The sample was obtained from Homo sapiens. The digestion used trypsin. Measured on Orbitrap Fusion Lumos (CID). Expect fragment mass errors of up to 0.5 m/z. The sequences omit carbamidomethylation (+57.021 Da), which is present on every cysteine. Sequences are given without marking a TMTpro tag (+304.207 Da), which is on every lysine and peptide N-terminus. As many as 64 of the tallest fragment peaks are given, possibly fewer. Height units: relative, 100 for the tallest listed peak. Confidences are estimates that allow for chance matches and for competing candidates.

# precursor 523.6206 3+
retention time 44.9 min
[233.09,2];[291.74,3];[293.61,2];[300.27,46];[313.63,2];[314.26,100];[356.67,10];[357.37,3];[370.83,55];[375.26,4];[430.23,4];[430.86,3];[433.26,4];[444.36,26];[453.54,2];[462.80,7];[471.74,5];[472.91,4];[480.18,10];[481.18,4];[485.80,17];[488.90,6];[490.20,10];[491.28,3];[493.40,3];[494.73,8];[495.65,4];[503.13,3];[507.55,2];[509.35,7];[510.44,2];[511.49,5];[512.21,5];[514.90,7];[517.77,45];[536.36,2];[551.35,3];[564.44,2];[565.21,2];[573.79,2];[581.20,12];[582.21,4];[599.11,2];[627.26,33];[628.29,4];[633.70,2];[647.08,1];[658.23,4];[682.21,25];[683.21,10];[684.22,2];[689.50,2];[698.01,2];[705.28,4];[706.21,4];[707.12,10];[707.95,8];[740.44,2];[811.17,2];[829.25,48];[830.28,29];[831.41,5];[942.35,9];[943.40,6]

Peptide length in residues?
11 residues.

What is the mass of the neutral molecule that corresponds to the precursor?
A neutral mass of 1567.840 Da follows from (m/z − 1.00728) × 3.

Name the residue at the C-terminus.
Arginine, written R.

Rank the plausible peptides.
QGHIFTTGFTR (99%)

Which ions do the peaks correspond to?
314.26: b3 2+, 370.83: b4 2+, 433.26: b1, 444.36: b5 2+, 471.74: y8 2+, 480.18: y4, 481.18: y4 isotope, 485.80: b6-H2O 2+, 490.20: b2, 491.28: b2 isotope, 494.73: b6 2+, 517.77: precursor-H2O 3+, 581.20: y5, 582.21: y5 isotope, 627.26: b3, 628.29: b3 isotope, 682.21: y6, 683.21: y6 isotope, 829.25: y7, 830.28: y7 isotope, 942.35: y8, 943.40: y8 isotope

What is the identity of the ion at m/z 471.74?
The peak at m/z 471.74 belongs to y8 2+, i.e. the last 8 residues (IFTTGFTR), charge 2+.

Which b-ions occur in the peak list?
b1, b2, b3, b4, b5 and b6.

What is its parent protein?
Isoform 5 of Coronin-6 (CORO6, Q6QEF8-5), residues 230 to 240.

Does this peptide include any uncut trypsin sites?
No, none.